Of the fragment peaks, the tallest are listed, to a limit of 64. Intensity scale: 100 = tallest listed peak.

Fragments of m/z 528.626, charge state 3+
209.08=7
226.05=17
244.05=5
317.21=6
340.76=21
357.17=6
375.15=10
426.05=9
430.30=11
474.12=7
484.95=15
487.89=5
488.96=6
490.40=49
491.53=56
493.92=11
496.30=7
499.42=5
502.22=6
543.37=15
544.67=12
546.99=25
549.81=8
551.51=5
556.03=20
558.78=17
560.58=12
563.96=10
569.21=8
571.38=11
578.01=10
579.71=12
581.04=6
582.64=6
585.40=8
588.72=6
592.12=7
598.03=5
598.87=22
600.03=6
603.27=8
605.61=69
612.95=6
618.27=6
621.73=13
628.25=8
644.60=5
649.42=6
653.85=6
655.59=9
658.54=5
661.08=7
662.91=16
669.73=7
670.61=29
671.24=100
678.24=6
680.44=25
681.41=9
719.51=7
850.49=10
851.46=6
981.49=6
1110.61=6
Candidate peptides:
* DKMVEMGIHILGIK (confidence 0.99)
Mods: none | Monoisotopic mass: 1582.8575 Da | Intensity explained: 61% | Bond coverage: 12 of 13 | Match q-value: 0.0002 | From protein: Pyruvate carboxylase (pyr1, Q9UUE1) | Residues: 734-747 | Observed mass: 1582.856 Da | Order not fixed by the main ion series: G7-I8
Explained peaks: 671.24 (y12^2+), 605.61 (y11^2+), 491.53 (y9^2+), 490.40 (y13^3+), 546.99 (y10-18^2+), 680.44 (y6), 340.76 (y6^2+), 556.03 (y10^2+), 226.05 (b2-18), 662.91 (b12^2+), 543.37 (y5), 430.30 (y4), 375.15 (b3), 578.01 (b10^2+), 850.49 (y8), 426.05 (y8^2+), 681.41 (y6 iso1), 603.27 (b5), 719.51 (b13^2+), 474.12 (b4), 851.46 (y8 iso1), 1110.61 (y10), 357.17 (b3-18), 317.21 (y3), 981.49 (y9), 244.05 (b2)

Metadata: The specimen is from Schizosaccharomyces pombe OY26. Experimental condition: strain: oy26; material: whole cell lysate; extract: in-gel digest with AspN. Peptides were produced with Asp-N as the protease. Precursors were fragmented using CID; instrument: LTQ Orbitrap Elite. Fragment m/z values are accurate only to about 0.5.